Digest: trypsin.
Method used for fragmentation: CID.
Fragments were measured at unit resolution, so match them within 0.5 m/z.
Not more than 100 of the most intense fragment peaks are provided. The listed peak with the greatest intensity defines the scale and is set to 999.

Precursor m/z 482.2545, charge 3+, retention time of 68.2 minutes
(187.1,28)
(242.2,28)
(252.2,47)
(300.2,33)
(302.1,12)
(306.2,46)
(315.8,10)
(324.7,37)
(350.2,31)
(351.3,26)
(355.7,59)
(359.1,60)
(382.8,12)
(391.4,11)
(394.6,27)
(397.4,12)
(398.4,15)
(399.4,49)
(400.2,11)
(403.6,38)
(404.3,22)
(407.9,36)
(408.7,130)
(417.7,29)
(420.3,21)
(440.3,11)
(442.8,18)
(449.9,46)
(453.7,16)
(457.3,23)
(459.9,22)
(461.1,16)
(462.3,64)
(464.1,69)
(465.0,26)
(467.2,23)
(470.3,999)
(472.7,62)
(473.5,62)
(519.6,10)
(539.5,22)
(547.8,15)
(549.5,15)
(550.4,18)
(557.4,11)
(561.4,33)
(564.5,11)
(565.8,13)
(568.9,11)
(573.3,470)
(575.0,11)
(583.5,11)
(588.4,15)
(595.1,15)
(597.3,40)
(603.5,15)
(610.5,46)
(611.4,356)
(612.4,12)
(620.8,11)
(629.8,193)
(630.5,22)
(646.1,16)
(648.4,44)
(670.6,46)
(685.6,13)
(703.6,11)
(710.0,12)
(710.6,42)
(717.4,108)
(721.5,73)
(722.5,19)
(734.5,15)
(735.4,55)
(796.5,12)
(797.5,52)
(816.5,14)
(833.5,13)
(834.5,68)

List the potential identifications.
  K(+8)FNYSSVMEVPK(+8), probability 0.99

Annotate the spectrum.
- 252.2: y2
- 611.4: y5
- 710.6: y6
- 797.5: y7
- 399.4: y7++
- 561.4: b4
- 648.4: b5
- 324.7: b5++
- 735.4: b6
- 834.5: b7
- 417.7: b7++
- 597.3: b10++
- 462.3: y4-H2O
- 717.4: b6-H2O
- 408.7: b7-H2O++
- 612.4: y5 M+1

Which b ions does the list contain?
b4, b5, b6, b7 and b10.

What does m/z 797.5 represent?
m/z: 797.5 | Ion: y7 | Description: the last 7 residues (SVMEVPK), charge 1+

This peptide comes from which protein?
Large ribosomal subunit protein uL5 (rplE, A6QJ80), residues 19 to 30.

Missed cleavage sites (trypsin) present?
The peptide contains none.